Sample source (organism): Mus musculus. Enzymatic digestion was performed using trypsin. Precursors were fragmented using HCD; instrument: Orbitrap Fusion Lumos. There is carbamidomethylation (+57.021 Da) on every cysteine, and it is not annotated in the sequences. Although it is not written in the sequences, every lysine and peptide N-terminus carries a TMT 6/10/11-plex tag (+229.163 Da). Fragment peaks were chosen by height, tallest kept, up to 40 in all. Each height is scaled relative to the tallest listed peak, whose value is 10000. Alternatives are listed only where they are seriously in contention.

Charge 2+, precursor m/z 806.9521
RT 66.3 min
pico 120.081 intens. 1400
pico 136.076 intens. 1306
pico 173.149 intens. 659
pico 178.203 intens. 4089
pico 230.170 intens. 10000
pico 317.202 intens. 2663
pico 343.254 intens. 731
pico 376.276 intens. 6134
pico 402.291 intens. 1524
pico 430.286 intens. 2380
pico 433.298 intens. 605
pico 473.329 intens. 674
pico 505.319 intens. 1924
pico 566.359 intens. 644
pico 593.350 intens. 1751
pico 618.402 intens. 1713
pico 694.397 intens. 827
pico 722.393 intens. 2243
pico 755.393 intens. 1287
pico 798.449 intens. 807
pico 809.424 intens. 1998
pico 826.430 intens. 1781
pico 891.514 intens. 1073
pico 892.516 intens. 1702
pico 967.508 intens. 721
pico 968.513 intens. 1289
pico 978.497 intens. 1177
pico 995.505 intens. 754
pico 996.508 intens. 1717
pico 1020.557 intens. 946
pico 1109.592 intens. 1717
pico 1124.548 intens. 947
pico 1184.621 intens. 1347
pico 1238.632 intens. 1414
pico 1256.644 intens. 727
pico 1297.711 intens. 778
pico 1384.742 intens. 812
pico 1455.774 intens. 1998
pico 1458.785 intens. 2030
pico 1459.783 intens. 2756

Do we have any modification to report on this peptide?
No reportable modification.

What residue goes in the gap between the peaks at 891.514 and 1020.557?
The residue matching the gap of 129.043 is glutamate (E), residue mass 129.043.

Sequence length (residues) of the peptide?
The peptide has 9 residues.

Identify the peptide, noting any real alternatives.
SLYESWLEK - 99%

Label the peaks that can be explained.
ion	m/z
immonium Y	136.076
cleaved tag	230.170
b1	317.202
y1	376.276
a2	402.291
b2	430.286
y2	505.319
b3	593.350
y3	618.402
a4	694.397
b4	722.393
b5	809.424
y5	891.514
a6	967.508
b6	995.505
y6	1020.557

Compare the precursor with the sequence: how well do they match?
Computed m/z 806.9530, giving -1.1 ppm error.